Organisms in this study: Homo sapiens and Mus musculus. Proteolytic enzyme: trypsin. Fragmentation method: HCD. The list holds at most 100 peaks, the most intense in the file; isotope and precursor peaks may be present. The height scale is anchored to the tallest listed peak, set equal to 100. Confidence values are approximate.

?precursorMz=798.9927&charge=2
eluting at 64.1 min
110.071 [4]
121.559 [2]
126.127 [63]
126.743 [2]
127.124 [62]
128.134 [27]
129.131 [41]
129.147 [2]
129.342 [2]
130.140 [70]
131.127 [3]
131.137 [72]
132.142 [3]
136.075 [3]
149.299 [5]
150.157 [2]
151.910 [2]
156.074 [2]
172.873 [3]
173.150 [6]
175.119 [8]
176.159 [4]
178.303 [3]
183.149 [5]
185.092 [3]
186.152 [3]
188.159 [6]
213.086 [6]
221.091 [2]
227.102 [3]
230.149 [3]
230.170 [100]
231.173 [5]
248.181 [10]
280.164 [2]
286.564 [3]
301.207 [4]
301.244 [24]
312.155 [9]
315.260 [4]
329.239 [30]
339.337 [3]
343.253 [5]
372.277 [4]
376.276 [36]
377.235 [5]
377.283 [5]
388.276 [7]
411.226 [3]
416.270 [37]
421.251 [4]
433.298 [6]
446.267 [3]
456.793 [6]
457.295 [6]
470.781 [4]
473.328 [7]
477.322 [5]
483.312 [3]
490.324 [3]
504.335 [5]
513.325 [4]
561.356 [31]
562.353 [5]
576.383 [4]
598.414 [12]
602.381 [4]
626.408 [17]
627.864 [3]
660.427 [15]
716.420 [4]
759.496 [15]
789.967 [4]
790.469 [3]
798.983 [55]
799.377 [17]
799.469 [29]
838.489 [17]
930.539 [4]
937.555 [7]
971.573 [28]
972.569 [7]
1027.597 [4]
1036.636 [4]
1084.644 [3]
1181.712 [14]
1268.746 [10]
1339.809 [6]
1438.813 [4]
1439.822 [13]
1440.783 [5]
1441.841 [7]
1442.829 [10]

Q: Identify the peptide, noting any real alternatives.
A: (tmt)-VSPLPDVVGQK(tmt)
Confidence: very high

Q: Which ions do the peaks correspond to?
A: [(376.276, "y1"), (504.335, "y2"), (561.356, "y3"), (660.427, "y4"), (759.496, "y5"), (971.573, "y7"), (1181.712, "y9"), (1268.746, "y10"), (329.239, "b1"), (416.270, "b2"), (513.325, "b3"), (626.408, "b4"), (838.489, "b6"), (937.555, "b7"), (1036.636, "b8"), (301.244, "a1"), (388.276, "a2"), (598.414, "a4"), (185.092, "int. SP"), (213.086, "int. PD"), (312.155, "int. PDV"), (411.226, "int. PDVV"), (230.170, "tag ion"), (126.127, "reporter"), (127.124, "reporter"), (128.134, "reporter"), (129.131, "reporter"), (130.140, "reporter"), (131.137, "reporter"), (132.142, "reporter 13C"), (231.173, "tag ion 13C"), (377.283, "y1 13C"), (972.569, "y7 13C")]

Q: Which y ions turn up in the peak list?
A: y1, y2, y3, y4, y5, y7, y9 and y10.

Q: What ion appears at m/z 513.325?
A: For m/z 513.325, the assignment is b3: the first 3 residues (VSP), charge 1+.